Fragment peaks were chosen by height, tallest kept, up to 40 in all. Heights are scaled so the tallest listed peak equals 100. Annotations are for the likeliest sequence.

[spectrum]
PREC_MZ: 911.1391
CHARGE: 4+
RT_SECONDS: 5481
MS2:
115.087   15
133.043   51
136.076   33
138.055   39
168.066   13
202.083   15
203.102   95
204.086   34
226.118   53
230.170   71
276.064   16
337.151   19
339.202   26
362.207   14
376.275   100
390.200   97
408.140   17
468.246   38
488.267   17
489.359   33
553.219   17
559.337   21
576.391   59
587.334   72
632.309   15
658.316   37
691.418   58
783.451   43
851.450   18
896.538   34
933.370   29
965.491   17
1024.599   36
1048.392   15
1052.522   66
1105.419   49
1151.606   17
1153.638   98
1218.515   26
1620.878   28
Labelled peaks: 376.275 = y(1); 390.200 = b(1); 230.170 = cleaved tag; 1052.522 = y(7); 576.391 = y(3); 691.418 = y(4); 133.043 = imm(C(cam)); 1105.419 = b(8); 658.316 = b(4); 136.076 = imm(Y); 489.359 = y(2); 933.370 = b(6); 1218.515 = b(9); 851.450 = y(5); 965.491 = y(6); 408.140 = YED internal; 276.064 = C(+57.02)D internal; 1048.392 = b(7); 202.083 = NS internal; 362.207 = a(1)
Candidate peptides:
1. (+229.16)-C(+57.02)PGNC(+57.02)DN(+0.98)GLC(+57.02)TNSC(+57.02)EYEDLVSNC(+57.02)DSLK(+229.16) with an M+1 precursor (prob. 0.80)
2. (+229.16)-C(+57.02)PGNC(+57.02)DN(+0.98)GLC(+57.02)TN(+0.98)SC(+57.02)EYEDLVSNC(+57.02)DSLK(+229.16) (prob. 0.05)
Protein match: Cysteine-rich secretory protein 3 (CRISP3, O19010); Location: 194-220; Protein's organism: Equus caballus; Observed mass: 3640.527 Da (M+1 peak)

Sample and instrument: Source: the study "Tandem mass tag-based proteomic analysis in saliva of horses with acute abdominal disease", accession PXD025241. Sample origin: Equus caballus. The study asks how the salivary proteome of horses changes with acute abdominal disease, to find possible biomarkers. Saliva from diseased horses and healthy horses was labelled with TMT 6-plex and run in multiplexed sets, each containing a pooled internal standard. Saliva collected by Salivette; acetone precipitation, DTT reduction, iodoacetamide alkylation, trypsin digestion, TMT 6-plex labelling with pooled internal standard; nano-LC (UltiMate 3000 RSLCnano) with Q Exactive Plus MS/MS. Recorded for this sample: material: saliva; mixed conditions: acute abdominal disease and healthy horses with pooled internal standard. The digestion used trypsin. The mass spectrometer used for acquisition was Q Exactive Plus.